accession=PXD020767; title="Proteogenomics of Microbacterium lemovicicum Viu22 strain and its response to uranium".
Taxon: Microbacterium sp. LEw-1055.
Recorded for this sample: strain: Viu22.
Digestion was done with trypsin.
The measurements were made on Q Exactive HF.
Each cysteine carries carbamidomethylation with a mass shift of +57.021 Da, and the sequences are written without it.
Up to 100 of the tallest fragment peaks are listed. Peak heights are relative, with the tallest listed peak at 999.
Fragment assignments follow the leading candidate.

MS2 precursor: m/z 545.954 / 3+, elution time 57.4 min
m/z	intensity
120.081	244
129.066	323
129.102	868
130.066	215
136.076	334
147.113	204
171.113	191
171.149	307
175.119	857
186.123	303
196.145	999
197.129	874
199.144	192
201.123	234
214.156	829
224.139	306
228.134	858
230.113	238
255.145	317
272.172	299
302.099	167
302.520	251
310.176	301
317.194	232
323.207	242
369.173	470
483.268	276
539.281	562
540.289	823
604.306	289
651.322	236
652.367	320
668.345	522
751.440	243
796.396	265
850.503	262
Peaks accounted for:
175.12	y1
272.17	y2
483.27	y4
540.29	y5
668.35	y6
796.40	y7
302.10	b3
255.15	y2-NH3
651.32	y6-NH3
228.13	VAG internal
Likeliest peptide: EGDIVAGVVQQGPNPR (prob. 90%)
PTMs: none
Formula: C69H114N22O24
Backbone bonds with an ion: 7 of 15
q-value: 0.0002
Neutral mass: 1634.840 Da